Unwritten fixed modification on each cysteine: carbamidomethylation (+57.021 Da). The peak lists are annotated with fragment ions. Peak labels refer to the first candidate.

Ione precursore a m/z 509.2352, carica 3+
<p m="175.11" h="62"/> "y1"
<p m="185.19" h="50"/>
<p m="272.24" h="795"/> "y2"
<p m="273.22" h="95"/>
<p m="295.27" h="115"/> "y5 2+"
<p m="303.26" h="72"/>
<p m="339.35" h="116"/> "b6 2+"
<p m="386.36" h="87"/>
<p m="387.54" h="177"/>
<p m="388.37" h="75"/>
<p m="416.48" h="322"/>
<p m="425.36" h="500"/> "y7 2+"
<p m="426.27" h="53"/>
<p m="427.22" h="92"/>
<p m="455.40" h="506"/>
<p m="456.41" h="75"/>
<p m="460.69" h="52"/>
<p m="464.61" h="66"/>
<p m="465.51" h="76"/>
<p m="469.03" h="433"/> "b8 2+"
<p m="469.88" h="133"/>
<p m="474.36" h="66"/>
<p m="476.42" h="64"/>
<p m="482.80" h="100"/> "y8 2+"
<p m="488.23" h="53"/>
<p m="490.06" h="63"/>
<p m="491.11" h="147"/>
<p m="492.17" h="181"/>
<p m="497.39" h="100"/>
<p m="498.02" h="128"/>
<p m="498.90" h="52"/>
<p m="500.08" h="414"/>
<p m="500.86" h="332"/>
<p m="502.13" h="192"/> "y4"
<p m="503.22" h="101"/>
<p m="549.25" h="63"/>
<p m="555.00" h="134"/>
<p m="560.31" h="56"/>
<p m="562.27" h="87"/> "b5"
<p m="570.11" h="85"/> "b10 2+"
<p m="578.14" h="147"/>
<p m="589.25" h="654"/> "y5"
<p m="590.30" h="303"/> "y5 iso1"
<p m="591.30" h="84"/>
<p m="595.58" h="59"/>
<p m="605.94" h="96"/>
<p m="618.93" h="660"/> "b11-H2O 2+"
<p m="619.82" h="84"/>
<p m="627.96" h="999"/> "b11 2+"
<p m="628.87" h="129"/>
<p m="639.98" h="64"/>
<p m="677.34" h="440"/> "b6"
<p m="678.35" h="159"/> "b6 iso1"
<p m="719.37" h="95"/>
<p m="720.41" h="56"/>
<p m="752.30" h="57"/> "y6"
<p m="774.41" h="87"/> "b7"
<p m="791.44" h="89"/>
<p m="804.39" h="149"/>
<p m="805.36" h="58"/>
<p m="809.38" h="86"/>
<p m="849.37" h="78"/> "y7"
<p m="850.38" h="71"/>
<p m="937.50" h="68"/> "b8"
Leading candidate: KVGNYDPYSDDPR (confidence 99%)
Mods: none
Formula: C66H96N18O24
Calculated monoisotopic mass: 1524.6845 Da
Precursor error: -0.5 ppm
Matched intensity: 54%
Backbone bonds with an ion: 8 of 12
From protein: Lethal(2) giant larvae protein-like protein 1 (A0A8W8IU92)
Measured neutral mass: 1524.684 Da
Residues whose order the peaks leave open: K1-Y5

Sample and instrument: The analysed material came from Magallana gigas. Sample conditions: material: gill mitochondria; extract: phosphoprotein-enriched mitochondrial proteins. Digestion enzyme: trypsin. Fragment tolerance: 0.5 m/z.